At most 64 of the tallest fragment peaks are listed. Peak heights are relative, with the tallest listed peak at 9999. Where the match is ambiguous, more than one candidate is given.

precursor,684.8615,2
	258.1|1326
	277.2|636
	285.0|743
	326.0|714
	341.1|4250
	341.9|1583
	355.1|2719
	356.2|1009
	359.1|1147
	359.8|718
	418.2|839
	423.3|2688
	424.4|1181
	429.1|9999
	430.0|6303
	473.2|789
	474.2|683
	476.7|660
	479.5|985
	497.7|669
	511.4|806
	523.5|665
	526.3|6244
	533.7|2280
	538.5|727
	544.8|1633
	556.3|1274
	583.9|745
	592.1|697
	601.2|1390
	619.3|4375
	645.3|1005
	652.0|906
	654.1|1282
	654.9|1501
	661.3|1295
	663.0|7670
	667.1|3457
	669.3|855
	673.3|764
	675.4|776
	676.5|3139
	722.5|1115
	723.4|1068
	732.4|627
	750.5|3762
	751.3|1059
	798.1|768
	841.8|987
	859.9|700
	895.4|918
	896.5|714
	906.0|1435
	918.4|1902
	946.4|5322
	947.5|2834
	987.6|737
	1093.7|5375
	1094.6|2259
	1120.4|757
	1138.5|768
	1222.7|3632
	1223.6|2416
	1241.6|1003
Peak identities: y3+ +FEK 423.3, y7+ 895.4, y8++ +R 526.3, y9++ +D 583.9, b6+ 750.5, b8+ +PV 946.4, b9+ +F 1093.7, b10+ +E 1222.7, y2-H2O+ 258.1, b6-H2O+ 732.4, a6+ 722.5, y5+ or b5-H2O+ 619.3, b6+ M+1 751.3, b8+ M+1 947.5, b9+ M+1 1094.6, b10+ M+1 1223.6
Sequence: TTDRYLPVFEK
How sure: near certain, 99%
Monoisotopic mass: 1367.7085 Da | Precursor mass error: -0.1 ppm | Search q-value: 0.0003 | Measured neutral mass: 1367.708 Da

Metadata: Organism(s): Canis lupus familiaris. Sample conditions: treatment: GST-galectin 8 pull-down; extract: apical biotinylation and two-step affinity purification. Digestion: trypsin. Instrument = LTQ Orbitrap Elite; fragmentation = CID. Expect fragment mass errors of up to 0.5 m/z.